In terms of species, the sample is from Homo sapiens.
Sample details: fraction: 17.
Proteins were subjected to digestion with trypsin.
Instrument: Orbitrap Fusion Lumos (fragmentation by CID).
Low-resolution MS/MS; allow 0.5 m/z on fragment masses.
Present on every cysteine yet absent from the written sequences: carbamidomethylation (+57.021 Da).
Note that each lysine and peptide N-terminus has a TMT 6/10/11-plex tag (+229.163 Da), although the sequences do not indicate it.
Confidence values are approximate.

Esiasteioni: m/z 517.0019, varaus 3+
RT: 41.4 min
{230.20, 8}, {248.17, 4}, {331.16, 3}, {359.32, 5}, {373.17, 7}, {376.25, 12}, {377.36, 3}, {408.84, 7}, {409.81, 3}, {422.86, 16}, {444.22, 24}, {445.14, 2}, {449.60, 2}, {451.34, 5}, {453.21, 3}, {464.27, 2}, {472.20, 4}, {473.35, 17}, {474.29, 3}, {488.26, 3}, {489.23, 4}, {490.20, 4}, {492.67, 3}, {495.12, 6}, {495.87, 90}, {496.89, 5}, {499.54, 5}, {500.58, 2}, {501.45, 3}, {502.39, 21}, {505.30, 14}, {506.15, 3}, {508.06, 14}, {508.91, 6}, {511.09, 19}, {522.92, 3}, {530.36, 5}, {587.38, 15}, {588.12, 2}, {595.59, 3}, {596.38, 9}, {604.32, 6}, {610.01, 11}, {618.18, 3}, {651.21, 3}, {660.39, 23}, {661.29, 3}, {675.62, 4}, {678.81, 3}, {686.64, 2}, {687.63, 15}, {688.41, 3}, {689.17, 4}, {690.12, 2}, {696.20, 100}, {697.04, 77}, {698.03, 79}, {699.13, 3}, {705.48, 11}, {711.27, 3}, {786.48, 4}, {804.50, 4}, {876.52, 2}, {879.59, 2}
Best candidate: TGKVTVEK (99%)
Modified residues: only the fixed ones
Chemical formula: C61[13C]12H128N13[15N]3O19
Calculated mass: 1547.9855 Da
Error: -1.1 ppm
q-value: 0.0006
Precursor neutral mass: 1547.984 Da
Order taken from the database: G2-K3
Fragment matches:
331.16 → b1
376.25 → y1
377.36 → y1 M+1
422.86 → b4^2+
473.35 → b5^2+
505.30 → y2
506.15 → y2 M+1
511.09 → prec-H2O^3+
587.38 → b7^2+ or y3-NH3
604.32 → y3
610.01 → y7^2+
705.48 → y4
804.50 → y5